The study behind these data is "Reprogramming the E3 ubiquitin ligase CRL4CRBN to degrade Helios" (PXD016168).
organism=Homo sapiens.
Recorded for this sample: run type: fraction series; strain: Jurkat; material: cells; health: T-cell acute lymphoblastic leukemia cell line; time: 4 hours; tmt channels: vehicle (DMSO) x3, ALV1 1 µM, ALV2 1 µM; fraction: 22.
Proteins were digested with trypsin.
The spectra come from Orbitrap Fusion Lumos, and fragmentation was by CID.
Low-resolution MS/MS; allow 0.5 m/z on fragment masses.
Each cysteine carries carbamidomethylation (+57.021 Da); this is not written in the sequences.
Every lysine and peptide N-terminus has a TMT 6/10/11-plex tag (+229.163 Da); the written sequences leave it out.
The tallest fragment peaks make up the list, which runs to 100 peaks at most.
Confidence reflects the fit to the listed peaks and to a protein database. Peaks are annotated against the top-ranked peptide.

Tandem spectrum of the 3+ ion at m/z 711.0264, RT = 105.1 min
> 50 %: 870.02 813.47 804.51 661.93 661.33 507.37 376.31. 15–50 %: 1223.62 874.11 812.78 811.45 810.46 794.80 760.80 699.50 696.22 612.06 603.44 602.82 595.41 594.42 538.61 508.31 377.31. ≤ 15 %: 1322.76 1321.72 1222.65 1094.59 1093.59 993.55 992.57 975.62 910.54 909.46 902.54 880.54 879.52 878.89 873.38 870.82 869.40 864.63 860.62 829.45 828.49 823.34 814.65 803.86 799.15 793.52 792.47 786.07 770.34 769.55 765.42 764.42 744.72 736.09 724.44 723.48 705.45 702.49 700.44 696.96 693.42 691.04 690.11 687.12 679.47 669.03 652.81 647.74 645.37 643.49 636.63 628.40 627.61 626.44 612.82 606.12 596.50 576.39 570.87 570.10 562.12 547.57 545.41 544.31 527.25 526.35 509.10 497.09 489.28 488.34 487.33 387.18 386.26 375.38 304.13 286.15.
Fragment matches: 376.31 (y1), 661.33 (b9(2+)), 507.37 (y2), 594.42 (y3), 602.82 (b8-H2O(2+)), 612.06 (b8(2+)), 810.46 (y5), 595.41 (y3+i), 811.45 (y5+i), 812.78 (b12(2+)), 538.61 (b7-H2O(2+)), 508.31 (y2+i), 377.31 (y1+i), 723.48 (y4), 803.86 (b12-H2O(2+)), 792.47 (y5-H2O), 823.34 (y12(2+)), 869.40 (b13-H2O(2+)), 547.57 (b7(2+)), 992.57 (b6), 1093.59 (b7), 1222.65 (b8), 1321.72 (b9), 879.52 (b5), 487.33 (b2), 909.46 (y6), 1094.59 (b7+i), 576.39 (y3-H2O), 910.54 (y6+i), 764.42 (b4), 880.54 (b5+i)
Ranked matches:
1. EQNYDLTEVSESMK (firm, 99%)
Modifications: only the fixed ones
Formula: C85[13C]8H149N19[15N]2O33S
Calculated monoisotopic mass: 2130.0556 Da
Matched intensity: 43%
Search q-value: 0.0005
Neutral mass: 2130.057 Da